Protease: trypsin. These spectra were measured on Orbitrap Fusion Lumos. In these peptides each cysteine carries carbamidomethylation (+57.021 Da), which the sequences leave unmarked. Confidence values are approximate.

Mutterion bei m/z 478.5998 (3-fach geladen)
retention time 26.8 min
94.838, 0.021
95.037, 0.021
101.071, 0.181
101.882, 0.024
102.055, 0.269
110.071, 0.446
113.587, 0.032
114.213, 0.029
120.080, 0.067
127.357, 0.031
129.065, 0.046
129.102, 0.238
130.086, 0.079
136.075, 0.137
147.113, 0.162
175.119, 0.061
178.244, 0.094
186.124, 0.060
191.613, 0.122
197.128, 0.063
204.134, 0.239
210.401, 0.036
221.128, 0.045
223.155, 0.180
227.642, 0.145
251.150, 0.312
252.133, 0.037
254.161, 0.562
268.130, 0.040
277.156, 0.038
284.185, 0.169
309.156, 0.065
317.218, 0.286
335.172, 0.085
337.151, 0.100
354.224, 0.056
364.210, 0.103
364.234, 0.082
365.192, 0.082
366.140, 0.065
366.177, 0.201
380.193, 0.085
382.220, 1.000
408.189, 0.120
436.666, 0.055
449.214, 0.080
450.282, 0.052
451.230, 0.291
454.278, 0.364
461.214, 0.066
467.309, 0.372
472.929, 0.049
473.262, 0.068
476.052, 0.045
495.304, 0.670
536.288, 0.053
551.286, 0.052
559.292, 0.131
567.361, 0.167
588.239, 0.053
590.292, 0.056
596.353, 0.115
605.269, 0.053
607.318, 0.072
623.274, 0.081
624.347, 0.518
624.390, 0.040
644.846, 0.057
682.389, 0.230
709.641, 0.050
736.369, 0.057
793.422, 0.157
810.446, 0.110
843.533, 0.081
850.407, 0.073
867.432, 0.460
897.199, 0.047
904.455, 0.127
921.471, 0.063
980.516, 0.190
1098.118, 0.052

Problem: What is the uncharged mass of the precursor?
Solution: From (m/z − 1.00728) × 3 we get 1432.778 Da.

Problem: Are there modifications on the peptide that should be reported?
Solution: No reportable modification.

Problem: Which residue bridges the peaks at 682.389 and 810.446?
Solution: The spacing of 128.057 matches glutamine (Q), whose residue mass is 128.059.

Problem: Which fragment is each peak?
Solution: 147.113 [y1 +K], 204.134 [y2 +G], 317.218 [y3 +I], 454.278 [y4 +H], 227.642 [y4^2+], 567.361 [y5 +L], 284.185 [y5^2+], 682.389 [y6 +D], 810.446 [y7 +Q], 254.161 [b2 +RP], 382.220 [b3 +Q], 191.613 [b3^2+], 495.304 [b4 +I], 624.347 [b5 +E], 867.432 [b7 +QD], 980.516 [b8 +L], 559.292 [b9^2+ +H], 129.102 [y1-H2O], 130.086 [y1-NH3], 186.124 [y2-H2O], 793.422 [y7-NH3], 921.471 [y8-H2O], 364.210 [b3-H2O], 365.192 [b3-NH3], 607.318 [b5-NH3], 850.407 [b7-NH3], 354.224 [a3], 467.309 [a4], 596.353 [a5], 472.929 [precursor-NH3^3+], 223.155 [internal-LH-CO], 251.150 [internal-LH], 364.234 [internal-LHI], 366.177 [internal-DLH], 101.071 [imm. Q], 102.055 [imm. E], 110.071 [imm. H], 473.262 [precursor-NH3^3+ 13C]

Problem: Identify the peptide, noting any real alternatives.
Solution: RPQIEQDLHIGK, near certain

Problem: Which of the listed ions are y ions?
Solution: y1, y2, y3, y4, y5, y6 and y7.

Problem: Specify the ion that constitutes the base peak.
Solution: The ion b3 accounts for m/z 382.220: the first 3 residues (RPQ), charge 1+.

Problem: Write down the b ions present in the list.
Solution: b2, b3, b4, b5, b7, b8 and b9.

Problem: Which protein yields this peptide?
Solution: Gliding motility protein GldB (PIOMA14_I_0725, A0A0S3UI72), residues 208 to 219; it is shared, with other genes numbering 12.